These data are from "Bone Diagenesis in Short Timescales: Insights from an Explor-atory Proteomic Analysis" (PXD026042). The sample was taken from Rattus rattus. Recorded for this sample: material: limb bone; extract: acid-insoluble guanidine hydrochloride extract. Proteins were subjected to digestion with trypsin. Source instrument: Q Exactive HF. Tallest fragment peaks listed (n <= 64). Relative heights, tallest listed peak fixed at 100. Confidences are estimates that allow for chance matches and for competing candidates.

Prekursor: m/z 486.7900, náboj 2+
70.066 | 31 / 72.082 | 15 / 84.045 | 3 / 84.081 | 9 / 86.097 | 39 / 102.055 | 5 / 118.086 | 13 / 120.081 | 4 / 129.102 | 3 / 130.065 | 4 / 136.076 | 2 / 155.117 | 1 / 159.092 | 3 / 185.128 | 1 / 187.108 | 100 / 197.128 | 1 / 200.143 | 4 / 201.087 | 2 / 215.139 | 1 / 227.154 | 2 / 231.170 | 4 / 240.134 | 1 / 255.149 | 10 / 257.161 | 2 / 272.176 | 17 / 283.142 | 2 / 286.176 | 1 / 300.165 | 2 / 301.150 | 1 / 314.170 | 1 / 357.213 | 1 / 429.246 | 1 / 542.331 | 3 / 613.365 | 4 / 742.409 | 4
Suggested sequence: KQTALAELV
Conf.: 90%
Mods: none
Theoretical neutral mass: 971.5651 Da
Error: +0.3 ppm
Backbone bonds with an ion: 6 of 8
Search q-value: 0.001
Source protein: Albumin (Alb, P02770)
Position in protein: 549-557
Residues whose order the peaks leave open: K1-Q2, T3-A4
Peak assignments:
V immonium 72.08
E-H2O immonium 84.05
K-NH3 immonium 84.08
L/I immonium 86.10
E immonium 102.06
y1 118.09
y2 231.17
b2-NH3 240.13
b2 257.16
internal-QTA-H2O 283.14
internal-TAL 286.18
internal-QTA 301.15
internal-LAE 314.17
internal-TALA 357.21
b4 429.25
b5 542.33
b6 613.37
b7 742.41